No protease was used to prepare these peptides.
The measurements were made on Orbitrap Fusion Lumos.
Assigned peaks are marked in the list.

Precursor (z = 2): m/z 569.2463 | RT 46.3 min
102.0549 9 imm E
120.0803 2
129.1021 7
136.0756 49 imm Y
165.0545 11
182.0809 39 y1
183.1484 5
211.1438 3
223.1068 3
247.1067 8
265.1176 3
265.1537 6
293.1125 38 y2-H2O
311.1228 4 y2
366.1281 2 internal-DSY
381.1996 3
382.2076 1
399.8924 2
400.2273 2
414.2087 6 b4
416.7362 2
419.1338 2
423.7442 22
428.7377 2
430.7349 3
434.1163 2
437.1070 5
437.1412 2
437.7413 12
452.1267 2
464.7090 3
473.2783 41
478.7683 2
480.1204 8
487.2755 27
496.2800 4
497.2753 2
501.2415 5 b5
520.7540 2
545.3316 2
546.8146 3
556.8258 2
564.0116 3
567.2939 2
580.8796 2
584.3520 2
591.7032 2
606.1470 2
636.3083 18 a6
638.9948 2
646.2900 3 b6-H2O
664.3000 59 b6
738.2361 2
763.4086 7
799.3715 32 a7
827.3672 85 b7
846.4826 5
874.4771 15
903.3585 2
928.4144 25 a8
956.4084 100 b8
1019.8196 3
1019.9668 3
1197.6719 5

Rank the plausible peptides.
ARADSYYEY, firm

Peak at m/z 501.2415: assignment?
m/z 501.2415 is labelled b5, which refers to the first 5 residues (ARADS), charge 1+.

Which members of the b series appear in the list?
b4, b5, b6, b7 and b8.

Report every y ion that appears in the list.
y1 and y2.